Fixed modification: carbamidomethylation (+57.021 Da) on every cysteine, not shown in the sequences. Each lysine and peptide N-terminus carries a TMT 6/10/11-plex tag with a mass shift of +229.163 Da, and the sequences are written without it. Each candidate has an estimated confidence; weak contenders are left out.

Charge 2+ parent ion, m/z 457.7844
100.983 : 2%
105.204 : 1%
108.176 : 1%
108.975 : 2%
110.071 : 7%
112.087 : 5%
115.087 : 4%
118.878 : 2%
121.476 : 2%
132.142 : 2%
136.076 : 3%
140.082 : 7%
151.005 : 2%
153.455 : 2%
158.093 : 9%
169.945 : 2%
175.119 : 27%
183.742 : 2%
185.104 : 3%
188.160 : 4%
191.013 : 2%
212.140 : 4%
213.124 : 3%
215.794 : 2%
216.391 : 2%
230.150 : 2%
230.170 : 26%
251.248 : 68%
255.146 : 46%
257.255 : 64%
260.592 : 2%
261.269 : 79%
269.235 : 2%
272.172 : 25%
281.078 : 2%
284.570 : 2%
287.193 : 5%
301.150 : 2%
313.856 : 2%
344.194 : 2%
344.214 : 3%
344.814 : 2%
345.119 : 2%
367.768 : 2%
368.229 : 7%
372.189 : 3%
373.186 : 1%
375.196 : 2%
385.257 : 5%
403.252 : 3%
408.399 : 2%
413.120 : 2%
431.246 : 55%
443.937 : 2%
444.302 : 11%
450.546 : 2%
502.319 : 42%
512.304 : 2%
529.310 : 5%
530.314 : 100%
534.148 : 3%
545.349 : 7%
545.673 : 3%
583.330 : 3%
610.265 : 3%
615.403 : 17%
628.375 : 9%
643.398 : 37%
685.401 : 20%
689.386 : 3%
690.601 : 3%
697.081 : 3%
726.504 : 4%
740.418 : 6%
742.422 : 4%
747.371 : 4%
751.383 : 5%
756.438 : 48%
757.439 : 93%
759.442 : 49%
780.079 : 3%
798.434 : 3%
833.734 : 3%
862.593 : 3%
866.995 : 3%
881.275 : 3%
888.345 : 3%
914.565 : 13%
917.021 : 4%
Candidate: GGSVIPR (confidence 0.95)
Modifications: only the fixed ones
Chemical formula: C37[13C]4H72N11[15N]O11
Monoisotopic mass: 913.5548 Da
Matched intensity: 42%
Bond coverage: 6 of 6
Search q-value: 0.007
Species: Mytilus galloprovincialis
Measured neutral mass: 913.554 Da
Annotated peaks:
mz,ion
112.09,Imm-R-NH3
158.09,y1-NH3+
175.12,y1+
230.17,intact tag
255.15,y2-NH3+
272.17,y2+
287.19,b1+
344.21,b2+
368.23,y3-NH3+
385.26,y3+
403.25,a3+
431.25,b3+
502.32,a4+
512.30,b4-H2O+
530.31,b4+
615.40,a5+
628.38,y6+
643.40,b5+
914.57,prec+

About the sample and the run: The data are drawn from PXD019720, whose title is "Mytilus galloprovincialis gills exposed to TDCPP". The sample derives from Mytilus galloprovincialis. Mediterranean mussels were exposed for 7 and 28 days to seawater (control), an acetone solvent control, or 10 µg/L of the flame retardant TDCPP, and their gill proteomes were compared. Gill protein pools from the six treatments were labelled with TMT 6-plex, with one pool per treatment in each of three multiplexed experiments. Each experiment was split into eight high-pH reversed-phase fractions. Recorded for this sample: run type: fraction series; material: gills; mixed conditions: control, solvent control (acetone) and TDCPP 10 µg/L at 7 and 28 days; extract: high pH reversed-phase peptide fraction; fraction: fraction 5. Proteolytic enzyme: trypsin. Mass spectrometer: LTQ Orbitrap Elite.